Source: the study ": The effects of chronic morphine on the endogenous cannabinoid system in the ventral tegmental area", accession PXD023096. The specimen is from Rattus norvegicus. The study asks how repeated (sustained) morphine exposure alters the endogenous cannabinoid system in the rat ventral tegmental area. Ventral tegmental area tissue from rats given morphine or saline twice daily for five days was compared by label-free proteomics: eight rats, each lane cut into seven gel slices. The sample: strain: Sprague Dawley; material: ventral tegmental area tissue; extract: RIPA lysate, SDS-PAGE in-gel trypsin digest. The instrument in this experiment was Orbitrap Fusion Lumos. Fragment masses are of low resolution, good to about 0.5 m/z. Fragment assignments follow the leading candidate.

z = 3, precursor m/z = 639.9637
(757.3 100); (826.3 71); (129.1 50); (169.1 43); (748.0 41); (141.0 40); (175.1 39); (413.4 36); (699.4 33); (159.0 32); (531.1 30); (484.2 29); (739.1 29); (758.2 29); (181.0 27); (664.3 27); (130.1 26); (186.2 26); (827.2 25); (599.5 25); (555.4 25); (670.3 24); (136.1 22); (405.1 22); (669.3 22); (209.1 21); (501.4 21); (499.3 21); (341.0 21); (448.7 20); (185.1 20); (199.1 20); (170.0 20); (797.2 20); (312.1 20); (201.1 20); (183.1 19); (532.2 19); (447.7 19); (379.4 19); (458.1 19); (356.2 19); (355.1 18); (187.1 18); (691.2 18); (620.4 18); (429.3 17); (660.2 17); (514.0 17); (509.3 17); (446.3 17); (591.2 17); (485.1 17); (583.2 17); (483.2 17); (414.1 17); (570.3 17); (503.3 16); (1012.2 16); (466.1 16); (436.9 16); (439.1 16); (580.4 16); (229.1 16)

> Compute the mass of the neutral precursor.
Multiplying (m/z − 1.00728) by 3 gives a neutral mass of 1916.869 Da.

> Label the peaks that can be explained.
175.1 [y1], 531.1 [y4], 660.2 [y5], 757.3 [y6], 555.4 [y9(2+)], 826.3 [y7-H3PO4], 699.4 [y12-H3PO4(2+)], 209.1 [b2-H2O], 405.1 [b4-H2O or b7(2+)], 748.0 [y13-H3PO4(2+) or y12(2+)], 797.2 [y13(2+) or y14-H3PO4(2+)], 159.0 [imm. W], 827.2 [y7-H3PO4 iso1]

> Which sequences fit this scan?
EPVPAWEGKS(+79.97)PEQEVR (secure)

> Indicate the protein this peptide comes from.
Microtubule-associated protein 1A (Map1a, P34926), residues 1634 to 1649.

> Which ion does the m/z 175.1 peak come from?
Ion y1 is the peak at m/z 175.1: the last residue (R), charge 1+.

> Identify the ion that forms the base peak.
Ion y6 is the peak at m/z 757.3: the last 6 residues (PEQEVR), charge 1+.

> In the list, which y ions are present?
y1, y4, y5, y6 and y9.